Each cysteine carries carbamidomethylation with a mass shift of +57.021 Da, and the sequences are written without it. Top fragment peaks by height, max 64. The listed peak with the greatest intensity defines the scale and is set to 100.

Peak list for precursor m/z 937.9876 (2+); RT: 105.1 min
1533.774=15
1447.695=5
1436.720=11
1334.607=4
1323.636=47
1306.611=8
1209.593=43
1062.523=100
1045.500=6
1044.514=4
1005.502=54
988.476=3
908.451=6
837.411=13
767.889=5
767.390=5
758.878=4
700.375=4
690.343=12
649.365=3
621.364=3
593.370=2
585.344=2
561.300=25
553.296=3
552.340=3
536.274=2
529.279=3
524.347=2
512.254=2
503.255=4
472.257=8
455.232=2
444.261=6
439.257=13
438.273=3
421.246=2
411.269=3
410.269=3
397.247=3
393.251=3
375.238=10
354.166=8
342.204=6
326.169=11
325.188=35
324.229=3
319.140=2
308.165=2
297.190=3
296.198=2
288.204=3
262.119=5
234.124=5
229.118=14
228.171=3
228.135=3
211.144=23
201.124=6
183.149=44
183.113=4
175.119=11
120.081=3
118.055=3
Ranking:
  LDLPINFGPAFEGESIR | 0.99
Modified residues: none
Monoisotopic mass: 1873.9574 Da
Precursor error: +1.7 ppm
Matched intensity: 87%
Backbone bonds with an ion: 14 of 16
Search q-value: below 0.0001
Measured neutral mass: 1873.961 Da
Residues the ladder does not order: L1-D2, G13-E14
Ions assigned:
1533.774=15 y14
1447.695=5 ?
1436.720=11 y13
1334.607=4 ?
1323.636=47 y12
1306.611=8 y12-NH3
1209.593=43 y11
1062.523=100 y10
1045.500=6 y10-NH3
1044.514=4 y10-H2O
1005.502=54 y9
988.476=3 y9-NH3
908.451=6 y8
837.411=13 y7
767.889=5 y14++ M+1
767.390=5 y14++
758.878=4 y14-NH3++
700.375=4 ?
690.343=12 y6
649.365=3 ?
621.364=3 ?
593.370=2 ?
585.344=2 ?
561.300=25 y5
553.296=3 ?
552.340=3 b5
536.274=2 ?
529.279=3 internal PINFG
524.347=2 a5
512.254=2 ?
503.255=4 y9++
472.257=8 internal PINF
455.232=2 ?
444.261=6 ?
439.257=13 b4
438.273=3 internal LPIN
421.246=2 b4-H2O
411.269=3 ?
410.269=3 ?
397.247=3 ?
393.251=3 ?
375.238=10 y3
354.166=8 ?
342.204=6 b3
326.169=11 ?
325.188=35 internal PIN
324.229=3 internal LPI
319.140=2 internal NFG
308.165=2 ?
297.190=3 ?
296.198=2 ?
288.204=3 y2
262.119=5 internal NF
234.124=5 internal NF-CO
229.118=14 b2
228.171=3 ?
228.135=3 internal IN
211.144=23 internal LP
201.124=6 a2
183.149=44 internal LP-CO
183.113=4 ?
175.119=11 y1
120.081=3 immonium F
118.055=3 ?

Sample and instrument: This one is from Moorella thermoacetica ATCC 39073. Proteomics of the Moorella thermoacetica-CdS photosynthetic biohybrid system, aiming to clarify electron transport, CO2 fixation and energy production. The protease here was trypsin. Measured on Orbitrap Fusion Lumos (HCD).